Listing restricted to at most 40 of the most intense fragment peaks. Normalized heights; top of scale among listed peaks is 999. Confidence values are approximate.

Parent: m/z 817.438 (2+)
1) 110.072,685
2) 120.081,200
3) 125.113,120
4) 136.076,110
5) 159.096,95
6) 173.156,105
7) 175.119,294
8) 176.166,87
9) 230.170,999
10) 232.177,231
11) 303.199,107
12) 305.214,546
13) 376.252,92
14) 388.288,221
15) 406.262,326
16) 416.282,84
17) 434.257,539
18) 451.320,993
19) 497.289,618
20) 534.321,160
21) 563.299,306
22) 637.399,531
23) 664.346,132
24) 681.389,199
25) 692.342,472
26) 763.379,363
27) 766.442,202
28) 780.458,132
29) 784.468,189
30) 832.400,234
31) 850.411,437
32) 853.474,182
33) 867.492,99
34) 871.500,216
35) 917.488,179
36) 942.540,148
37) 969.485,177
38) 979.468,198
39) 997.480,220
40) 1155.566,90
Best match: [+304.2071]-EEEASFWK[+304.2071]
Estimated probability: 99%
Other contenders: none
PTMs: a TMTpro tag on the N-terminus and a TMTpro tag on K8; Calculated mass: 1632.8645 Da; Matched intensity: 55%; Bond coverage: 7 of 7; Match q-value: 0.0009; Protein: Uncharacterized protein C1orf198 (C1orf198, Q9H425); Residues: 185-192; Species: Homo sapiens; Neutral mass: 1632.861 Da; Stretches of unproven order: none
Ion assignments:
- 451.320: y1
- 637.399: y2
- 784.468: y3
- 871.500: y4
- 942.540: y5
- 434.257: b1
- 563.299: b2
- 692.342: b3
- 763.379: b4
- 850.411: b5
- 997.480: b6
- 832.400: b5-H2O
- 979.468: b6-H2O
- 406.262: a1
- 664.346: a3
- 969.485: a6
- 120.081: Imm-F
- 305.214: tag ion

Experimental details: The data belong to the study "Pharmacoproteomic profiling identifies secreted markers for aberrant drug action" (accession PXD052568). The sample was obtained from Homo sapiens. The protease here was trypsin.